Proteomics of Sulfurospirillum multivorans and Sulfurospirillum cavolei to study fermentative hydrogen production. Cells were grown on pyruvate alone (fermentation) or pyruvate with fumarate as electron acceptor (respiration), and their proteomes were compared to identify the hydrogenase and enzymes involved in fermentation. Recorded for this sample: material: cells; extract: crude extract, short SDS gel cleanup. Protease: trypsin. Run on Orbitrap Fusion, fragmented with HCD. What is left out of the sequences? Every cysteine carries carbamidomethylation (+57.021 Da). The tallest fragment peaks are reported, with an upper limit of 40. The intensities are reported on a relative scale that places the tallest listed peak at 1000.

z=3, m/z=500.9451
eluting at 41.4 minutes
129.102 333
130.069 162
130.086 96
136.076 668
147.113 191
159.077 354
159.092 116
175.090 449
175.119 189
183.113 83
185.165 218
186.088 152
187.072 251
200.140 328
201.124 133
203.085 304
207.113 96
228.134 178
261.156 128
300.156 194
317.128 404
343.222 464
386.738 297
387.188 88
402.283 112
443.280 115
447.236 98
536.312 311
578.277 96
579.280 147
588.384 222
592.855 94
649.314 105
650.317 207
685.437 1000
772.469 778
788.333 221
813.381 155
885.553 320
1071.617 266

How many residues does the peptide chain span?
Peptide length = 14 residues.

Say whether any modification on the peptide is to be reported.
None.

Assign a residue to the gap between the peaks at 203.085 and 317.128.
Spacing 114.043 -> asparagine (N), residue mass 114.043.

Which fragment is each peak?
159.08 (internal GE-CO); 175.09 (a2); 175.12 (y1); 183.11 (internal IS-H2O); 186.09 (internal AN); 187.07 (internal GE); 200.14 (internal NL-CO); 201.12 (internal IS); 203.09 (b2); 228.13 (internal NL); 300.16 (internal LGE); 317.13 (b3); 343.22 (y6^2+); 386.74 (y7^2+); 387.19 (internal GEIS); 402.28 (y3); 443.28 (y8^2+); 536.31 (y10^2+); 588.38 (y5); 592.86 (y11^2+); 685.44 (y6); 772.47 (y7); 885.55 (y8); 1071.62 (y10)

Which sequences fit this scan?
MANLGEISPSVVKR (prob. 0.99)

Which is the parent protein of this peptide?
Flagellar motor switch protein FliG (fliG, A0AA86AJI1, Sulfurospirillum multivorans), residues 171 to 184.